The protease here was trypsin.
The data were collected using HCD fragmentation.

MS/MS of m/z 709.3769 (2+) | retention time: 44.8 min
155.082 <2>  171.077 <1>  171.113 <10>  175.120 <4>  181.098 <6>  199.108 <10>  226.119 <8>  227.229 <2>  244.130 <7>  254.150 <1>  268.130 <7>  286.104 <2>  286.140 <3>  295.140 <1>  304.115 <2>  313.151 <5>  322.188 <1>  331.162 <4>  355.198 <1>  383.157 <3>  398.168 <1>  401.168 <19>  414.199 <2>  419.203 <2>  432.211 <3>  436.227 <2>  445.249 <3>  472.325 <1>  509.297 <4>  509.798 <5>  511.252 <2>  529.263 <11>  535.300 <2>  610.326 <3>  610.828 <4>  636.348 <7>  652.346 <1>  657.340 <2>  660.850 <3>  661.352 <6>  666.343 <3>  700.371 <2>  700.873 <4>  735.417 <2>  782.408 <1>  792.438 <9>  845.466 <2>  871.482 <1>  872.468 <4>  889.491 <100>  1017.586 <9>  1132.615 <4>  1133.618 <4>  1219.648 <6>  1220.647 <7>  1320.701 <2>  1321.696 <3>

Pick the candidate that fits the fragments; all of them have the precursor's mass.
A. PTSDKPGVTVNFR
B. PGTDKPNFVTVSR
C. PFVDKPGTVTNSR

Choice A (PTSDKPGVTVNFR).

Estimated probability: 0.99
Marked peaks: 155.082 = internal-PG | 171.113 = a2 | 175.120 = y1 | 181.098 = b2-H2O | 199.108 = b2 | 244.130 = internal-DK | 254.150 = internal-PGV | 268.130 = b3-H2O | 286.104 = internal-TSD-H2O | 286.140 = b3 | 304.115 = internal-TSD | 313.151 = internal-SDK-H2O | 322.188 = y2 | 331.162 = internal-SDK | 355.198 = internal-PGVT | 383.157 = b4-H2O | 401.168 = b4 | 419.203 = y3-NH3 | 432.211 = internal-TSDK | 436.227 = y3 | 445.249 = y8(2+) | 509.297 = y9(2+) | 509.798 = y9(2+)+i | 511.252 = b5-H2O | 529.263 = b5 | 535.300 = y4 | 610.326 = y11(2+) | 636.348 = y5 | 660.850 = y12(2+) | 700.371 = precursor-H2O(2+) | 735.417 = y6 | 782.408 = b8 | 792.438 = y7 | 871.482 = y8-H2O | 872.468 = y8-NH3 | 889.491 = y8 | 1017.586 = y9 | 1132.615 = y10 | 1133.618 = y10+i | 1219.648 = y11 | 1220.647 = y11+i | 1320.701 = y12 | 1321.696 = y12+i